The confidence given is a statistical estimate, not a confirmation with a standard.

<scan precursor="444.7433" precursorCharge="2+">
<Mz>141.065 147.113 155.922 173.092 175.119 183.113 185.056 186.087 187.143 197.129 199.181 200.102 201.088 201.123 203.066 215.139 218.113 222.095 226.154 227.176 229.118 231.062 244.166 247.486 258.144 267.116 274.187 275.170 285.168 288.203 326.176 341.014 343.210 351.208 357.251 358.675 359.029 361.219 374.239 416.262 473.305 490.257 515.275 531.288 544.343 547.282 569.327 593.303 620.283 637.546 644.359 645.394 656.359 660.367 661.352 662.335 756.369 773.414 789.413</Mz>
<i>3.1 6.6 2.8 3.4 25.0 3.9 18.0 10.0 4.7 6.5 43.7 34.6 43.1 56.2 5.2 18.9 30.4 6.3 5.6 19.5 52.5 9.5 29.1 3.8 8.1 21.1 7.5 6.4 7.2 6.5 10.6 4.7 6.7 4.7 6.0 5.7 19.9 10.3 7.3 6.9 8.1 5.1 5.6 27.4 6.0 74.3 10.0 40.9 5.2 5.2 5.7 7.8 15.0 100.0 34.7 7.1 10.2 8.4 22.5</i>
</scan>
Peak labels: y1+ (175.119), y2+ (274.187), y3+ (361.219), y4+ (490.257), y5+ (547.282), y6+ (660.367), y7+ (789.413), b2+ (229.118), y3-H2O+ (343.210), a2+ (201.123)
Proposed sequence: VEIGESVR
How sure: secure
Other possibilities: none found
Modified residues: none
Molecular formula: C37H65N11O14
Calculated mass: 887.4712 Da
Error: +0.9 ppm
Share of listed intensity explained: 37%
Bond coverage: 7 of 7
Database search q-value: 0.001
Neutral mass: 887.472 Da
Specificity: one end was not made by the enzyme
Order not fixed by the main ion series: none

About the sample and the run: The specimen is from Homo sapiens. Doxycycline-induced IRE1-FLAG pulldown with anti-FLAG on streptavidin beads, on-bead trypsin digestion, Q Exactive Orbitrap LC-MS, label-free quantification. Conditions of this sample: strain: LS174T; material: colon epithelial cell line. The protease used was trypsin. MS instrument: Q Exactive. Multiply charged fragments may be listed at their singly charged m/z, since the data were charge-deconvoluted.